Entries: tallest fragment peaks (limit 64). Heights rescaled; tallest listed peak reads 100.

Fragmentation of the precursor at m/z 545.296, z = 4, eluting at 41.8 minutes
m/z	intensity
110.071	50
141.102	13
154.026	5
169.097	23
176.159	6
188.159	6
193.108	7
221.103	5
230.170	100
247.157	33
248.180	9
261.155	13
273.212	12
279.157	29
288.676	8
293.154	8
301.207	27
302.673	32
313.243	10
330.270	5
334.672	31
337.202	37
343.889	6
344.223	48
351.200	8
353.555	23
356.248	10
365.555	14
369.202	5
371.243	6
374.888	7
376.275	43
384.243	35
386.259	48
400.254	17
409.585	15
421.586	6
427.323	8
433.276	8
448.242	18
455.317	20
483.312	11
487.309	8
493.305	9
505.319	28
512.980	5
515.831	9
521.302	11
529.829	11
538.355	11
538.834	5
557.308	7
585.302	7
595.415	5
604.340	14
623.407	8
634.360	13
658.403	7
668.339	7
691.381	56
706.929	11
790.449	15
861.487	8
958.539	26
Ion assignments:
110.071: imm(H)
230.170: whole tag
273.212: a1+
293.154: b3++
301.207: b1+
334.672: b4-H3PO4++
376.275: y1+
384.243: b2-CH4SO+
448.242: b2+
487.309: y2-H2O+
505.319: y2+
521.302: b3-CH4SO+
557.308: a3+
585.302: b3+
623.407: int. PK[TMT6plex]PA
634.360: y3+
658.403: y8++
668.339: b4-H3PO4+
691.381: y4+
706.929: y9++
790.449: y5+
861.487: y6+
958.539: y7+
Top hit: [TMT6plex]-AM[Oxidation]HT[Phospho]PK[TMT6plex]PAVGEEK[TMT6plex]
Reliability: 99%
PTMs: a TMT 6/10/11-plex tag on the N-terminus, oxidation on M2, phosphorylation on T4, a TMT 6/10/11-plex tag on K6 and a TMT 6/10/11-plex tag on K13
Calculated mass: 2177.1524 Da
Bonds covered: 12 of 12
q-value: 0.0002
Organism: Homo sapiens
Observed mass: 2177.155 Da

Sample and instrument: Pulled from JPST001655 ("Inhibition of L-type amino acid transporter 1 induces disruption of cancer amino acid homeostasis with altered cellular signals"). The sample analysed here came from Homo sapiens. Sample details: material: biliary tract cancer cells; strain: KKU-213; time: 30 min; extract: Fe(III)-IMAC phosphopeptide enrichment. Proteins were proteolysed with trypsin. The instrument in this experiment was Q Exactive.